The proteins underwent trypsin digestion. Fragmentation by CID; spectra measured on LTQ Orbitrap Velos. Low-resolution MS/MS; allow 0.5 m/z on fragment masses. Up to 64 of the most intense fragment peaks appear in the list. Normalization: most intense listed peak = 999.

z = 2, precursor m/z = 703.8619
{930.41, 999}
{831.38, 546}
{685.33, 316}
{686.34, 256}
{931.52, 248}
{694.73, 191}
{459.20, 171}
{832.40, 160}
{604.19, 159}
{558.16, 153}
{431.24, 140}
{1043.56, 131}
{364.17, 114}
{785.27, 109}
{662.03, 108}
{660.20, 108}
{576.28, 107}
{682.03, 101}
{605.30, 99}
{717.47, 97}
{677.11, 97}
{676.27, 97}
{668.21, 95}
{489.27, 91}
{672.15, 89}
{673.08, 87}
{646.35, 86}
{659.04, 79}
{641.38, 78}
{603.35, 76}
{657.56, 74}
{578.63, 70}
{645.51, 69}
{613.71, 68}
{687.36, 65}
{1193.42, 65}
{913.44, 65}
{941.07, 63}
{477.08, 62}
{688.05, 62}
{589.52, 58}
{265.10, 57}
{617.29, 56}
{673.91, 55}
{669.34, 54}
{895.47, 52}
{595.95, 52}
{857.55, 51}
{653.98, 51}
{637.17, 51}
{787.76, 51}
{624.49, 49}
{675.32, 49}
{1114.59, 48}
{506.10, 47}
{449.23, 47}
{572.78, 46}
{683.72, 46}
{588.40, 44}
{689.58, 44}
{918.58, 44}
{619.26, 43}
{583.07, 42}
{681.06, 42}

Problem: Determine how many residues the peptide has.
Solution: 12 residues in total.

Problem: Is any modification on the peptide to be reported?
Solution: No, nothing to report.

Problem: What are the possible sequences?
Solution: EYAIVNLDDLNK 99%

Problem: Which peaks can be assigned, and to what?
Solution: [(265.10, "a2"), (364.17, "b3"), (449.23, "a4"), (459.20, "b4-H2O"), (477.08, "b4"), (489.27, "y4"), (558.16, "b5-H2O or y10^2"), (576.28, "b5"), (604.19, "y5"), (694.73, "prec-H2O^2"), (717.47, "y6"), (831.38, "y7"), (832.40, "y7 M+1"), (913.44, "y8-NH3"), (918.58, "b8"), (930.41, "y8"), (931.52, "y8 M+1"), (1043.56, "y9"), (1114.59, "y10")]